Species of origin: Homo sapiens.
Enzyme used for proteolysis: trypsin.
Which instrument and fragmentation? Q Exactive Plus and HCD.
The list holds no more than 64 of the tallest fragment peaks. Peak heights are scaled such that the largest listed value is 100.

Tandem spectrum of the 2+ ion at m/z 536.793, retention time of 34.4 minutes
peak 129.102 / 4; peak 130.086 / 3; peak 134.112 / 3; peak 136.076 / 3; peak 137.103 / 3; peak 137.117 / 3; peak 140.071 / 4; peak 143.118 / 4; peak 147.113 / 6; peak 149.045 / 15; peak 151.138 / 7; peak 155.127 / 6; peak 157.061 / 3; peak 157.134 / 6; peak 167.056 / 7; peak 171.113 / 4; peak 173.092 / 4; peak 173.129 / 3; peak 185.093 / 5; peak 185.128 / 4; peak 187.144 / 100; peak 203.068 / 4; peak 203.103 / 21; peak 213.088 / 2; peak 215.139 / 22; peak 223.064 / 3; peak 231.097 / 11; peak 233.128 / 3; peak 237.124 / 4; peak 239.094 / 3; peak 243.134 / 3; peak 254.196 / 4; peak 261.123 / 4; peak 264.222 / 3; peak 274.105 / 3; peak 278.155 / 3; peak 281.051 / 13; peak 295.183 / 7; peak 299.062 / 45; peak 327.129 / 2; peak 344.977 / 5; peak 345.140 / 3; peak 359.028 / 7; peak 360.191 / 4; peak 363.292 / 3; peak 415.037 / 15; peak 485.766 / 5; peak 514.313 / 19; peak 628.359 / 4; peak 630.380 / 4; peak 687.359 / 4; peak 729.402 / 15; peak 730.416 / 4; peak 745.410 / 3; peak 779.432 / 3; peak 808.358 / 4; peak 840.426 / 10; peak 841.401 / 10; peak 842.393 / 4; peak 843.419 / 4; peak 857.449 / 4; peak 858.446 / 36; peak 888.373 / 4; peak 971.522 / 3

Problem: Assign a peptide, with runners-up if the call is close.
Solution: TLETNPYVK[Label:13C(6)15N(2)] - 99%

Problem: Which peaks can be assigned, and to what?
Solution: 155.127 -> y1, 254.196 -> y2, 514.313 -> y4, 628.359 -> y5, 729.402 -> y6, 858.446 -> y7, 971.522 -> y8, 215.139 -> b2, 137.117 -> y1-H2O, 187.144 -> a2, 203.103 -> ET-CO internal, 213.088 -> ET-H2O internal, 231.097 -> ET internal, 233.128 -> PY-CO internal, 243.134 -> LE internal, 261.123 -> PY internal, 327.129 -> ETN-H2O internal, 345.140 -> ETN internal, 360.191 -> PYV internal, 136.076 -> imm(Y)

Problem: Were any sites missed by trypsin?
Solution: It has none.